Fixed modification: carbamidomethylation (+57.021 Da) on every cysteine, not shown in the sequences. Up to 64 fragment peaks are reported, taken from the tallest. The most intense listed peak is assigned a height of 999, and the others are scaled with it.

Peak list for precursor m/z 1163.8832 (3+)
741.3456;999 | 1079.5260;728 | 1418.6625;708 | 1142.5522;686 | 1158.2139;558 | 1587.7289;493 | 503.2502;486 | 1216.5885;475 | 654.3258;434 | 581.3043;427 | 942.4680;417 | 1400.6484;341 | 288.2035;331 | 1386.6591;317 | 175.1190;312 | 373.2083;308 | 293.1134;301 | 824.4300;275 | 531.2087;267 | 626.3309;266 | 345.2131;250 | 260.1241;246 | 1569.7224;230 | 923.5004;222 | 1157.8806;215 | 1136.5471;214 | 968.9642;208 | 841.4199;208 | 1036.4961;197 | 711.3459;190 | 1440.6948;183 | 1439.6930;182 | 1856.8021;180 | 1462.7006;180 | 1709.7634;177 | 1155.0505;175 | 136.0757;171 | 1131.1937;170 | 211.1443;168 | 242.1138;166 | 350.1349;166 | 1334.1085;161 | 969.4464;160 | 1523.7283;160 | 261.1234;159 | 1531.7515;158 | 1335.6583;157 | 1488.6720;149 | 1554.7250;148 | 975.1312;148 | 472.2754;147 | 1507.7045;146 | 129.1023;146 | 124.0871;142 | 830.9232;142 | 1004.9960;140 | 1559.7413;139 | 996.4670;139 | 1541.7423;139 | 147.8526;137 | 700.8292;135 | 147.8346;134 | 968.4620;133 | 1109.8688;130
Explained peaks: 136.0757 -> imm Y, 175.1190 -> y1, 211.1443 -> int(PI), 261.1234 -> b2, 288.2035 -> y2, 503.2502 -> b4, 654.3258 -> b11-NH3++, 700.8292 -> y10-H2O++, 711.3459 -> b12-H2O++, 841.4199 -> y6, 923.5004 -> b8, 942.4680 -> y7, 968.4620 -> y14++, 968.9642 -> y14++ isotope, 1036.4961 -> b17++, 1079.5260 -> y8, 1142.5522 -> precursor-CH4SO+++, 1157.8806 -> precursor-H2O+++, 1158.2139 -> precursor-NH3+++, 1216.5885 -> y9, 1400.6484 -> y10-H2O, 1418.6625 -> y10, 1439.6930 -> b12, 1440.6948 -> b12 isotope, 1531.7515 -> y11, 1554.7250 -> b13
First choice: YPIEHGIITNWDDM(ox)EKIW(ox)HHTFYNELR
Probability: 90%
Could also be: -
Theoretical neutral mass: 3488.6248 Da
Precursor mass error: +0.8 ppm
Matched intensity: 49%
Bond coverage: 13 of 26
Precursor neutral mass: 3488.628 Da
Order taken from the database: Y1-P2, I3-E4, H5-I8, T9-D12, M14-K16, F22-E25

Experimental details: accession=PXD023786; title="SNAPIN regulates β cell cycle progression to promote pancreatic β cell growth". The sample derives from Mus musculus. Protease for the digest: trypsin. Mass spectrometer Orbitrap Fusion Lumos, fragmentation HCD.